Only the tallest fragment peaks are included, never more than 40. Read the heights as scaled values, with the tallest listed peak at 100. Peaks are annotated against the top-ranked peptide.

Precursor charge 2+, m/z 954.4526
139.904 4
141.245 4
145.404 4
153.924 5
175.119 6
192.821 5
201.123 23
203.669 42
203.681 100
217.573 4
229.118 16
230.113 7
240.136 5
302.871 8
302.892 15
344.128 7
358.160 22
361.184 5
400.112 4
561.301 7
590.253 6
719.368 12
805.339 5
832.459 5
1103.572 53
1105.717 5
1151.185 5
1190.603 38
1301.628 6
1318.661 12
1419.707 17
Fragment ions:
mz,ion
175.119,y1
361.184,y3
561.301,y5
719.368,y7
832.459,y8
1103.572,y11
1190.603,y12
1318.661,y13
1419.707,y14
229.118,b2
358.160,b3
590.253,b5
805.339,b7
1301.628,y13-NH3
201.123,a2
230.113,TQ internal
Putative peptide: DIQ[Deamidated]MTQSPSSLSASLGER
Match confidence: confident
Other contenders: none close
Modified residues: deamidation on Q3
Calculated monoisotopic mass: 1906.8942 Da
Share of listed intensity explained: 53%
Backbone bonds with an ion: 11 of 17
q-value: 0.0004

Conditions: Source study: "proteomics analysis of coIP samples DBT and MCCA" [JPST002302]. Source organism: Mus musculus. Recorded for this sample: treatment: IgG control pull-down. Enzyme: trypsin. Acquisition details: instrument Q Exactive, fragmentation HCD.